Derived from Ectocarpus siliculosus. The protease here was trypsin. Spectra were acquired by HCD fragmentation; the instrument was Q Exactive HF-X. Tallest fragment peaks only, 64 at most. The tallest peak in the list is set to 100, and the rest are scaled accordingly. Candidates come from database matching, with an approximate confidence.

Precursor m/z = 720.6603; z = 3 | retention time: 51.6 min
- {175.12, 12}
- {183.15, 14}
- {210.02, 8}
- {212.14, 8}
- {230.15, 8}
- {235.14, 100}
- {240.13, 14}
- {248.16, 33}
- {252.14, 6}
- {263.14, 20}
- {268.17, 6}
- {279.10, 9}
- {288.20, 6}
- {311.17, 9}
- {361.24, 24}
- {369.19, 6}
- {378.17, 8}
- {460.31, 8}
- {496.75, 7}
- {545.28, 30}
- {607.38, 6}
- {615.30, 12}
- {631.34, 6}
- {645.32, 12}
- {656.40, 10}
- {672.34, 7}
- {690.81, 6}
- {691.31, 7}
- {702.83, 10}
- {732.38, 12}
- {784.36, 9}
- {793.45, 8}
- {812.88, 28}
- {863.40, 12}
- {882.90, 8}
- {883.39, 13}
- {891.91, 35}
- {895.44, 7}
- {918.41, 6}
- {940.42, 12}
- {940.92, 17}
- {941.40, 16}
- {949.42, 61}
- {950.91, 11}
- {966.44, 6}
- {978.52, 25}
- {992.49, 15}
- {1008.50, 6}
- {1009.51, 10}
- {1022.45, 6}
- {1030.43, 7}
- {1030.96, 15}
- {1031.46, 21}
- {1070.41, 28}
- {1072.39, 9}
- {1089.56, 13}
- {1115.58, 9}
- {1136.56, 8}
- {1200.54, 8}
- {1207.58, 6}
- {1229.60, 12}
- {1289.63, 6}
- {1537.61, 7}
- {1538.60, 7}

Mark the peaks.
ion	m/z
a(2)	235.14
y(17)^2	949.42
y(16)^2	891.91
y(2)	248.16
y(14)^2	812.88
y(9)	978.52
y(3)	361.24
y(18)^2 M+1	1031.46
b(2)	263.14
y(17)-17^2	940.92
y(18)^2	1030.96
y(16)-17^2	883.39
y(17)-18^2	940.42
y(11)^2	645.32
y(15)^2	863.40
y(12)^2	702.83
y(13)^2	784.36
y(10)	1115.58
internal YD	279.10
y(16)-18^2	882.90
y(4)	460.31
y(2)-18	230.15
b(3)	378.17
y(5)	607.38
y(11)	1289.63

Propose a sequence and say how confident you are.
VYDGTGYDC(pam)HGQGEFVLTK - good, 90%

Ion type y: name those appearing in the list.
y2, y3, y4, y5, y9, y10, y11, y12, y13, y14, y15, y16, y17 and y18.